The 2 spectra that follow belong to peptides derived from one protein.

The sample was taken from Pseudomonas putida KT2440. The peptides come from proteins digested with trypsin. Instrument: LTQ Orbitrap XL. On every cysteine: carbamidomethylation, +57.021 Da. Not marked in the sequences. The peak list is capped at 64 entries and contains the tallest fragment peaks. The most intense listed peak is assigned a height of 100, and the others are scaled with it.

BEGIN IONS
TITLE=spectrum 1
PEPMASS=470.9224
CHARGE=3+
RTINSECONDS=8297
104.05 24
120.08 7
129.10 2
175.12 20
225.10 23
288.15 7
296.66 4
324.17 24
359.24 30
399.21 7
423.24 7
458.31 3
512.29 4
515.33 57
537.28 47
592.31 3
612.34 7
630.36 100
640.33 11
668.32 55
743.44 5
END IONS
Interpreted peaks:
175.12 y1 +R
359.24 y3 +AL
458.31 y4 +V
515.33 y5 +G
630.36 y6 +D
743.44 y7 +L
225.10 b2 +SH
324.17 b3 +V
423.24 b4 +V
537.28 b5 +N
668.32 b6 +M
612.34 y6-H2O
640.33 a6
104.05 imm. M
Leading candidate: SHVVNMLDGVALR
Estimated confidence: 0.99

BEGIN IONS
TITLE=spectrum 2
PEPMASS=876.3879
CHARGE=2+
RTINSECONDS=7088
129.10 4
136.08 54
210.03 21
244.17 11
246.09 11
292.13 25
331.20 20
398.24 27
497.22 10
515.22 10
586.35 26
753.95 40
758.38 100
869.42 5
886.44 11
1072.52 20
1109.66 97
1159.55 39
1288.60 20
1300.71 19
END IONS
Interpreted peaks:
244.17 y2 +PK
331.20 y3 +S
758.38 y7
886.44 y8 +Q
1072.52 y9 +W
1159.55 y10 +S
1288.60 y11 +E
129.10 y1-H2O
869.42 y8-NH3
292.13 int. YQ
515.22 int. PQAMS
136.08 imm. Y
Leading candidate: GDYQESWQPQAMSPK
Estimated confidence: 0.99

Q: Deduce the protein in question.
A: Formate-dependent phosphoribosylglycinamide formyltransferase (purT, Q88MW1).

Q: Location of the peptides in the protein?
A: SHVVNMLDGVALR (56-68), GDYQESWQPQAMSPK (228-242).

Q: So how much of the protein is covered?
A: Together they cover 28 out of 393 residues (7%).